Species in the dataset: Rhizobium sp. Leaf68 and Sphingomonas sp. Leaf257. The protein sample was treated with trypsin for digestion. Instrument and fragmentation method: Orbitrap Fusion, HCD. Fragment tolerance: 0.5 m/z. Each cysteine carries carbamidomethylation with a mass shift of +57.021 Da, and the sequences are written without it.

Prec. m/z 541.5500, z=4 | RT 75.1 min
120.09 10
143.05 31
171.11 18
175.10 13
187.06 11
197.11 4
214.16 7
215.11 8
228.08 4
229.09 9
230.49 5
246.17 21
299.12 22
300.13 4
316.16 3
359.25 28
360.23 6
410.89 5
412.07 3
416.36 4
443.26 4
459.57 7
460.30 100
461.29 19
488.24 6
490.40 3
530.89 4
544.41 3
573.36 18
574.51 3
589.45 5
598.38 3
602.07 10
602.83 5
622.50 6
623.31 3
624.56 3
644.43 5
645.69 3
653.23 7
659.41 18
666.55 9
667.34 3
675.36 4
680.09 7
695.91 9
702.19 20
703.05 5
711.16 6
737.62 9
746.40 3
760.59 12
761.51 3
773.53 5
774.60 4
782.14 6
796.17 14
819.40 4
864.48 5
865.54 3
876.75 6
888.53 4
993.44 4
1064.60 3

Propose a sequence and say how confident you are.
AVQIDAEKLHGIDEAITLAR, 0.99

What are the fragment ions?
460.30 [y4]; 143.05 [a2]; 359.25 [y3]; 299.12 [b3]; 246.17 [y2]; 461.29 [y4 isotope]; 171.11 [b2]; 573.36 [y5]; 796.17 [b15^2+]; 175.10 [y1]; 760.59 [b14^2+]; 229.09 [y2-NH3]; 695.91 [b13^2+]; 360.23 [y3 isotope]; 773.53 [y7]; 644.43 [y6]; 888.53 [y8]; 443.26 [y4-NH3]; 574.51 [y5 isotope]

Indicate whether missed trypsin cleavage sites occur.
The missed-cleavage count is 1, with no cut after K8.

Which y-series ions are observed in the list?
y1, y2, y3, y4, y5, y6, y7 and y8.

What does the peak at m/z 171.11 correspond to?
The identity of the m/z 171.11 peak is b2: the first 2 residues (AV), charge 1+.

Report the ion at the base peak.
The ion y4 gives the peak at m/z 460.30; it corresponds to the last 4 residues (TLAR), charge 1+.